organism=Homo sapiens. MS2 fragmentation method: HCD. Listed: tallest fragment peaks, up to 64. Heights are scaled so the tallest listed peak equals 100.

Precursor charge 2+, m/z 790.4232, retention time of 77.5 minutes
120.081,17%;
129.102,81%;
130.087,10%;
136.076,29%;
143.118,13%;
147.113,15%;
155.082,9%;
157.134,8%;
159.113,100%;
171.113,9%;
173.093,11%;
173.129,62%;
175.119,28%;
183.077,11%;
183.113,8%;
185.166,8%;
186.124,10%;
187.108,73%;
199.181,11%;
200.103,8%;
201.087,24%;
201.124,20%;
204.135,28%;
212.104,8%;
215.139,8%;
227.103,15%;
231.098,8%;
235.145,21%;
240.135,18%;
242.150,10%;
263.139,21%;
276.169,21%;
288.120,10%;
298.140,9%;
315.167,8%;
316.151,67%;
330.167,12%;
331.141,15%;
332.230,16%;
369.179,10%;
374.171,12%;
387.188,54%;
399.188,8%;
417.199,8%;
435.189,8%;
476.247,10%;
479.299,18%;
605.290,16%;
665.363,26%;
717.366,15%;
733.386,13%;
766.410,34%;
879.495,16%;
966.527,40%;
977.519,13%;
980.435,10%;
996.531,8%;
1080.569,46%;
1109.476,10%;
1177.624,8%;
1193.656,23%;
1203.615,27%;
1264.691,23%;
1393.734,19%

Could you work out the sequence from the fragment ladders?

The precursor appears at m/z 790.4232 with charge 2+; its neutral mass is 1578.832 Da.

The y series goes from the C-terminus, and its starting value is water plus a proton (19.018):
y1 147.113: +128.095 = K
y2 204.135: +57.022 = G
y3 332.230: +128.095 = K
y4 479.299: +147.069 = F
y? 665.363: +186.064 = maybe W, or A + D, or E + G; order not shown
y? 766.410: +101.047 = T
y? 879.495: +113.085 = L/I
y? 966.527: +87.032 = S
y? 1080.569: +114.042 = N
y? 1193.656: +113.087 = L/I
y? 1264.691: +71.035 = A
y? 1393.734: +129.043 = E
Subtracting the last y ion from MH+: 186.11 = maybe S + V; order not shown

b series, reading in from the N-terminus, initial value a proton (1.007):
b2 187.108: +186.101 = maybe S + V; order not shown
b3 316.151: +129.043 = E
b4 387.188: +71.037 = A

Combined: <186.101>EALNSLT<186.064>FKGK. These steps give only the mass of each gap. Each L may be isoleucine.

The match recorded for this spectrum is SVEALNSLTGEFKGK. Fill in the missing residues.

- SV: calculated 186.100, observed 186.101
- GE: calculated 186.064, observed 186.064
Whole peptide: calculated 1578.825 Da, measured 1578.832.

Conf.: secure, 99%
Annotation: 120.081 (F immonium), 129.102 (y1-H2O), 130.087 (y1-NH3), 147.113 (y1), 159.113 (a2), 173.093 (EA-CO internal), 173.129 (SL-CO internal), 183.077 (EA-H2O internal), 183.113 (SL-H2O internal), 186.124 (y2-H2O), 187.108 (b2), 201.087 (EA internal), 201.124 (SL internal), 204.135 (y2), 215.139 (LT internal), 276.169 (FK internal), 288.120 (TGE internal), 298.140 (b3-H2O), 315.167 (LNS internal), 316.151 (b3), 332.230 (y3), 369.179 (b4-H2O), 387.188 (b4), 435.189 (TGEF internal), 479.299 (y4), 665.363 (y6), 717.366 (b14(2+)), 766.410 (y7), 879.495 (y8), 966.527 (y9), 1080.569 (y10), 1193.656 (y11), 1264.691 (y12), 1393.734 (y13)